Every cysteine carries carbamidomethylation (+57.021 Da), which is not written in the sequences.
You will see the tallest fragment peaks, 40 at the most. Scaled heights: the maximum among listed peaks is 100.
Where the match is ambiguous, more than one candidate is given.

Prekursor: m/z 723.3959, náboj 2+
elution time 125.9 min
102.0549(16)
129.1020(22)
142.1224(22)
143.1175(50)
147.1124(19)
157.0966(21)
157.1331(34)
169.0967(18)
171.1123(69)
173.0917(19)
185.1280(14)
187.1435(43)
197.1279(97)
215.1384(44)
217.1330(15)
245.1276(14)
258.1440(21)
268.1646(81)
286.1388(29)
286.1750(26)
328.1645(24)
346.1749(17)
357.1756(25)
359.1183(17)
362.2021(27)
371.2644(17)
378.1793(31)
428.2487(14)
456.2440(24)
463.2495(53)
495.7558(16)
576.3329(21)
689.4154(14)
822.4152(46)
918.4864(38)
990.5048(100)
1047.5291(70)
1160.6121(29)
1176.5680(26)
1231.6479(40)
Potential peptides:
1. ITAIENDLITSQK	0.99
Chemical formula: C62H108N16O23 | Theoretical neutral mass: 1444.7773 Da | Error: -0.1 ppm | Matched intensity: 60% | Cleavages seen: 9 of 12 | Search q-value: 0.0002 | Protein's organism: Brugia malayi | Precursor neutral mass: 1444.777 Da | Residues the ladder does not order: I1-T2, N6-D7, S11-Q12
Matched peaks:
mz,ion
147.11,y1
362.20,y3
463.25,y4
576.33,y5
689.42,y6
918.49,y8
1047.53,y9
1160.61,y10
1231.65,y11
215.14,b2
286.18,b3
129.10,y1-H2O
258.14,y2-NH3
197.13,b2-H2O
268.16,b3-H2O
187.14,a2
157.13,AI-CO internal
173.09,TA internal
185.13,AI internal
357.18,IEN internal
359.12,END internal
456.24,NDLI internal
102.05,imm E

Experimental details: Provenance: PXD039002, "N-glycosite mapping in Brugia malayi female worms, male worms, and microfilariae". Material from Brugia malayi was analysed. The sample: material: whole worms; time: adult male; treatment: PNGase F deglycosylation in 18O water; extract: total tryptic peptides (no enrichment). Proteolysis was carried out with trypsin. The spectra were recorded on Q Exactive.